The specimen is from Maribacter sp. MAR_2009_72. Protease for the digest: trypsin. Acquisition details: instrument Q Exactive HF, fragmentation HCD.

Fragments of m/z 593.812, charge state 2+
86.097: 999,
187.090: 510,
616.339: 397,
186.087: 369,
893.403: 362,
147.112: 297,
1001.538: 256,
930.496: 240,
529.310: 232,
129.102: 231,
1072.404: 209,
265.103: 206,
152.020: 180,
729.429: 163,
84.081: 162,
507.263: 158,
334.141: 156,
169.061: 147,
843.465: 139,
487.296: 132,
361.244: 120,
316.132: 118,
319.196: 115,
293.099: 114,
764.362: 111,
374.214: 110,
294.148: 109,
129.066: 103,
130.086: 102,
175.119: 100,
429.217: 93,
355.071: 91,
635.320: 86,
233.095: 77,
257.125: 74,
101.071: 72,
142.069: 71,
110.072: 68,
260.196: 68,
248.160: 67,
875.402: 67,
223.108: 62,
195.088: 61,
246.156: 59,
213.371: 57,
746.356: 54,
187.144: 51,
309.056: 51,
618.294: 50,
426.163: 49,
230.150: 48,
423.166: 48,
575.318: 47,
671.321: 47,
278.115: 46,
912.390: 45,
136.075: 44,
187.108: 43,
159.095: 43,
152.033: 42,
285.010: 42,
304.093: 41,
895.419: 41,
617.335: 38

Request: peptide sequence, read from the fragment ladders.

A precursor at m/z 593.812 with charge 2+ means a neutral mass of 1185.609 Da.

The y-ion series, read from the C-terminus, with a start of 19.018 (water plus a proton):
y1 175.119: +156.101 = R
y2 246.156: +71.037 = A
y3 374.214: +128.058 = Q
y4 487.296: +113.082 = L/I
y5 616.339: +129.043 = E
y6 729.429: +113.090 = L/I
y7 843.465: +114.036 = N
y8 930.496: +87.031 = S
y9 1001.538: +71.042 = A
Gap between the last y ion and the whole peptide (MH+): 185.08 = a gap that fits A + N, or G + Q (order open)

The b-ion series, read from the N-terminus, with a start of 1.007 (one proton):
b2 186.087: +185.080 = a gap that fits A + N, or G + Q (order open)
b3 257.125: +71.038 = A

That gives [185.080]ASNLELQAR; these steps do not settle the rest. Mass does not tell L from I, so L stands for either.

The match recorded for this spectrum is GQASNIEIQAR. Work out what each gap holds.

The gap of 185.080 is GQ, calculated 185.080.
The peptide's calculated mass is 1185.610 Da.

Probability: 99%
Fragment annotation: 175.12: y1+; 246.16: y2+; 374.21: y3+; 487.30: y4+; 616.34: y5+; 729.43: y6+; 843.47: y7+; 930.50: y8+; 1001.54: y9+; 186.09: b2+; 257.13: b3+; 169.06: b2-NH3+; 86.10: immonium L/I; 101.07: immonium Q